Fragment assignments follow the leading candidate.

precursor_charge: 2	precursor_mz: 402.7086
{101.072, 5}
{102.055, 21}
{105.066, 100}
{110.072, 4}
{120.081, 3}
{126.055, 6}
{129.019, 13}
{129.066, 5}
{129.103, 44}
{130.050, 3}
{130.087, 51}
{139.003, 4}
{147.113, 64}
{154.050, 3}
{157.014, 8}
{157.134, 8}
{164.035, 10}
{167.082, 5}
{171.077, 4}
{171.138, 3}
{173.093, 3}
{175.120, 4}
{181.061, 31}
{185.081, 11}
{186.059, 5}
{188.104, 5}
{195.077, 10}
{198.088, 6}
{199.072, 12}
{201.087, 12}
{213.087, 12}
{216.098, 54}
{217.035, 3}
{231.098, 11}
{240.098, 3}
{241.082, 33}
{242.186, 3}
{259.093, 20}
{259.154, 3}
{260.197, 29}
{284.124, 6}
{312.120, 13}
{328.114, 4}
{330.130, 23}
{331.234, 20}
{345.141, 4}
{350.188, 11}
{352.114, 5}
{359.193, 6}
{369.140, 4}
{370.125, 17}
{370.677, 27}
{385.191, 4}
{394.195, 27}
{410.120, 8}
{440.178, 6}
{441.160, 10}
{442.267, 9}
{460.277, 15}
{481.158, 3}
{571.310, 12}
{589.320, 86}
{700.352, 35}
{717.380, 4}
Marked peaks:
- 147.113: y1 +K
- 260.197: y2 +L
- 331.234: y3 +A
- 460.277: y4 +E
- 589.320: y5 +E
- 717.380: y6 +Q
- 359.193: y6 2+
- 216.098: b2 +SQ
- 345.141: b3 +E
- 129.103: y1-H2O
- 130.087: y1-NH3
- 242.186: y2-H2O
- 442.267: y4-H2O
- 571.310: y5-H2O
- 700.352: y6-NH3
- 350.188: y6-H2O 2+
- 198.088: b2-H2O
- 199.072: b2-NH3
- 328.114: b3-NH3
- 188.104: a2
- 394.195: precursor-NH3 2+
- 173.093: internal EA-CO
- 201.087: internal EA
- 231.098: internal EE-CO
- 241.082: internal EE-H2O
- 259.093: internal EE
- 312.120: internal EEA-H2O
- 330.130: internal EEA
- 101.072: imm. Q
- 102.055: imm. E
Proposed sequence: SQEEALK 99%
Elemental formula: C33H57N9O14
Mass error: +0.2 ppm
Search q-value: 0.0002
Observed mass: 803.403 Da

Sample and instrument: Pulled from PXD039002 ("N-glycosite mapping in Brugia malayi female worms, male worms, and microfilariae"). Sample origin: Brugia malayi. The enzyme used for digestion was trypsin. Data were collected on Q Exactive.